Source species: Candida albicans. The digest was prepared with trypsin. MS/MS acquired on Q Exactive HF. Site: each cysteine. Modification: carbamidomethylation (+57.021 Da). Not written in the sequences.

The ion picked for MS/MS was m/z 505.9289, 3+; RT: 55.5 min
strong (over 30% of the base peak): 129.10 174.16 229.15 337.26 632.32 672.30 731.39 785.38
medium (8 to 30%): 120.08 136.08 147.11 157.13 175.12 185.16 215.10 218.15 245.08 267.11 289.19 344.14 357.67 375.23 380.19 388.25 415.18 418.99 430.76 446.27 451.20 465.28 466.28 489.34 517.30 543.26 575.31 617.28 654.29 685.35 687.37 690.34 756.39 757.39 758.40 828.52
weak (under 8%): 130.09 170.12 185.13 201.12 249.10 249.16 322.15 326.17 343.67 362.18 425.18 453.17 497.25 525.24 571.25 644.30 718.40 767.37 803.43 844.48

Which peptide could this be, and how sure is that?
EHLYEIVDEVAAK
Conf.: 99%

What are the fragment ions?
147.11 y1 | 218.15 y2 | 289.19 y3 | 388.25 y4 | 517.30 y5 | 632.32 y6 | 731.39 y7 | 844.48 y8 | 267.11 b2 | 380.19 b3 | 543.26 b4 | 672.30 b5 | 785.38 b6 | 129.10 y1-H2O | 130.09 y1-NH3 | 201.12 y2-NH3 | 685.35 y12-NH3++ | 249.10 b2-H2O | 362.18 b3-H2O | 525.24 b4-H2O | 654.29 b5-H2O | 767.37 b6-H2O | 644.30 a5 | 757.39 a6 | 344.14 VDE internal | 415.18 DEVA internal | 136.08 Y immonium